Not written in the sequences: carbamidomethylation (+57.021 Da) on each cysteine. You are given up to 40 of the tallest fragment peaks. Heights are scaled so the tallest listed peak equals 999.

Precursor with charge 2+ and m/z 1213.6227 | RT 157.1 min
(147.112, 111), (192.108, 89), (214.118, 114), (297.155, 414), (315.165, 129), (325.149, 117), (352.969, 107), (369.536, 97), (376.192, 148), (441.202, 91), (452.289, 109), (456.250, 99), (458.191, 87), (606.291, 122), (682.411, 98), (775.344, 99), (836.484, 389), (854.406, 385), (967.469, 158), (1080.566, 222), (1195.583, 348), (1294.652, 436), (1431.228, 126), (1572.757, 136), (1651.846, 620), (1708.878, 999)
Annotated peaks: 376.19 (y4); 606.29 (y6 +TE); 854.41 (y8 +TF); 967.47 (y9 +I); 1080.57 (y10 +L); 1195.58 (y11 +D); 1294.65 (y12 +V); 1651.85 (y15 +PFI); 1708.88 (y16 +G); 775.34 (b8); 325.15 (b4-H2O); 214.12 (internal-GGV)
Candidate sequences:
1) EGGVFDLGPFIVDLITFTEGSGR 0.90
Modified residues: none | Formula: C111H168N26O35 | Calculated mass: 2425.2165 Da | Precursor mass error: +5.9 ppm | Explained intensity: 64% | Bond coverage: 9 of 22 | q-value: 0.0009 | Protein match: Interferon regulatory factor 3 (IRF3, Q14653) | Protein's organism: Homo sapiens | Neutral mass: 2425.231 Da

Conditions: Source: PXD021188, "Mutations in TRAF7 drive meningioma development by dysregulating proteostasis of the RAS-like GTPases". The origin of the sample is Homo sapiens. Experimental condition: material: primary meningeal cells; extract: tryptic digest, total proteome. The digesting enzyme was trypsin. Spectra from Q Exactive HF.